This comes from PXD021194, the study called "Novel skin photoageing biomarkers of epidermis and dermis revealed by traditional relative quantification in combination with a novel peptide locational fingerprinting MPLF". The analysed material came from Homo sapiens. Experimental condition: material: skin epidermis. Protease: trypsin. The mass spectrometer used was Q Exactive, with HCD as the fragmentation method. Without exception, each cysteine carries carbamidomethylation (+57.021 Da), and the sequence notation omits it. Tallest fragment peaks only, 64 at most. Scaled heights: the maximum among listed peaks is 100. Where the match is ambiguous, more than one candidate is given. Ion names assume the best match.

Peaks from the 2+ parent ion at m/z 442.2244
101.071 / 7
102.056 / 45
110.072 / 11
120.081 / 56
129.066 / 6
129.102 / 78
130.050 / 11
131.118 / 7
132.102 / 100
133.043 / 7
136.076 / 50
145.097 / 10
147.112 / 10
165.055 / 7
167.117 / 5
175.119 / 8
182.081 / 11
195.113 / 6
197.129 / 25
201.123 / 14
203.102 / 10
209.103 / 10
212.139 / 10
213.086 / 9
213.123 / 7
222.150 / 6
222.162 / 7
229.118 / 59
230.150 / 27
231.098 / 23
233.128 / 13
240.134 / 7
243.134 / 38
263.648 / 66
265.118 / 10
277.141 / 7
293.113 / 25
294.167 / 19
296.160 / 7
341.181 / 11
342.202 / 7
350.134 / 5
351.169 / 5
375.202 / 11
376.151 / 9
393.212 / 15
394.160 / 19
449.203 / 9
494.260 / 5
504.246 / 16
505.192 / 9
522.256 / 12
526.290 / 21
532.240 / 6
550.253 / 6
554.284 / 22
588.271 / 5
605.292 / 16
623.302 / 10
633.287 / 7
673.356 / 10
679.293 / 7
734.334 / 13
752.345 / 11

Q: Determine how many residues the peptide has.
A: 7 residues.

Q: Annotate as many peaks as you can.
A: 132.102 -> y1 +L; 230.150 -> b2 +TK; 393.212 -> b3 +Y; 522.256 -> b4 +E; 623.302 -> b5 +T; 752.345 -> b6 +E; 243.134 -> y2-H2O; 212.139 -> b2-H2O; 213.123 -> b2-NH3; 375.202 -> b3-H2O; 504.246 -> b4-H2O; 605.292 -> b5-H2O; 734.334 -> b6-H2O; 494.260 -> a4; 376.151 -> internal YET-H2O; 394.160 -> internal YET; 102.056 -> immonium E; 136.076 -> immonium Y

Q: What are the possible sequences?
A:
* TKYETEL [high, 98%]

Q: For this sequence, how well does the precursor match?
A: Expected m/z 442.2240; deviation +0.9 ppm.

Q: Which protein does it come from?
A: Keratin, type I cytoskeletal 14 (KRT14, P02533), residues 202 to 208; it is shared, with other genes numbering 2.

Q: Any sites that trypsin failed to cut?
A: 1, after K2.